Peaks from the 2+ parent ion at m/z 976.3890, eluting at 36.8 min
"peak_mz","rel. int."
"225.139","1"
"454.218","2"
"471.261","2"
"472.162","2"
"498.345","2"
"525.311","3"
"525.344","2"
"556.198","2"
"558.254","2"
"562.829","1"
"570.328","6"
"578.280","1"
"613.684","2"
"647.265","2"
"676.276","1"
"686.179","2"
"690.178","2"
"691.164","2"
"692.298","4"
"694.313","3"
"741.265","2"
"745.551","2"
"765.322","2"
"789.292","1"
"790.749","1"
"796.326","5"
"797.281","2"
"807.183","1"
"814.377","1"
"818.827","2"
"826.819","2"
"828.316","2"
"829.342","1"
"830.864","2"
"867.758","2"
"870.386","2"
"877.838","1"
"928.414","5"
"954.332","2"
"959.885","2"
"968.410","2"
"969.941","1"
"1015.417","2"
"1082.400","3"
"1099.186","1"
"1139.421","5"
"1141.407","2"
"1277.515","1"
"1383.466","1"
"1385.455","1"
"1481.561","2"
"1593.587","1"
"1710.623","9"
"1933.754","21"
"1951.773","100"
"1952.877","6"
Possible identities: {"QITQVY(+79.97)GFY(+79.97)DEC(+57.02)LR": "fairly confident, 90%"}
Molecular formula: C80H120N20O31P2S; Mass error: +0.5 ppm; Share of listed intensity explained: 57%; Backbone bonds with an ion: 6 of 13; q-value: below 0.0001; Measured neutral mass: 1950.763 Da
Assigned peaks:
692.298  y5
1082.400  y7
1139.421  y8
741.265  y10^2+
1710.623  y12
471.261  b4
570.328  b5
870.386  b7
796.326  b6-17
1951.773  prec

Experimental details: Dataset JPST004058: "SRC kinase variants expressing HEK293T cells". The sample material stems from Homo sapiens. Sample conditions: strain: HEK293T; material: cell lysate; extract: TiO2 phosphopeptide enrichment. The proteins had been digested by trypsin.